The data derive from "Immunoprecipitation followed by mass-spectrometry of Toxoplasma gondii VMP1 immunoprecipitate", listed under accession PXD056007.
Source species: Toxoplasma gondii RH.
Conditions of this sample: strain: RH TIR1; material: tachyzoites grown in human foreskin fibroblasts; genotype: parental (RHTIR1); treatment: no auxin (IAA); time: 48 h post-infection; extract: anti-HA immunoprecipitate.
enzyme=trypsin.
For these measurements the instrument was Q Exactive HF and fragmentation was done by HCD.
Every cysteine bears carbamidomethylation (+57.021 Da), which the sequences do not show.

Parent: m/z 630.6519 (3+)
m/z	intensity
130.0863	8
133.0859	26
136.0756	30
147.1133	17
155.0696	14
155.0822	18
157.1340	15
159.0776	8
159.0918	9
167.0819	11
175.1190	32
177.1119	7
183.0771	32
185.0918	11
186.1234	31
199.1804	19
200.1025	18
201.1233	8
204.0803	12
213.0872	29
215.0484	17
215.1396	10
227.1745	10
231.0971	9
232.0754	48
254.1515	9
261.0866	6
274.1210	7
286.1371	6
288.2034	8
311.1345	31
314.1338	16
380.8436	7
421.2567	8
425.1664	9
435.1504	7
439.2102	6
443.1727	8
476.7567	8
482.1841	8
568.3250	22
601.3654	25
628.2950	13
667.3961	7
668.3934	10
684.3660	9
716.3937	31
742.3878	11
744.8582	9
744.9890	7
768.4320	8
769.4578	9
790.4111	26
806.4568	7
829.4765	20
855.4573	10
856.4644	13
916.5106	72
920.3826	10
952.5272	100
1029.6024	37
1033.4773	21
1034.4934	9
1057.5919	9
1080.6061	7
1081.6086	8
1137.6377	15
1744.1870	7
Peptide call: [Gln->pyro-Glu]-QAQPDTEGKPSTVFVFR - firm
PTMs: cyclisation to pyroglutamate on the N-terminus
Formula: C85H128N22O27
Backbone bonds with an ion: 12 of 16
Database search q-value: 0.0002
Stretches of unproven order: Q1-A2, P4-D5, T6-E7, V15-F16
Peak identities: 175.1190 (y1); 421.2567 (y3); 568.3250 (y4); 667.3961 (y5); 768.4320 (y6); 855.4573 (y7); 952.5272 (y8); 476.7567 (y8++); 1080.6061 (y9); 1137.6377 (y10); 684.3660 (y12++); 790.4111 (y14++); 183.0771 (b2); 311.1345 (b3); 155.0822 (a2); 286.1371 (internal-PST); 314.1338 (internal-PDT); 628.2950 (internal-PDTEGK); 1081.6086 (y9 isotope)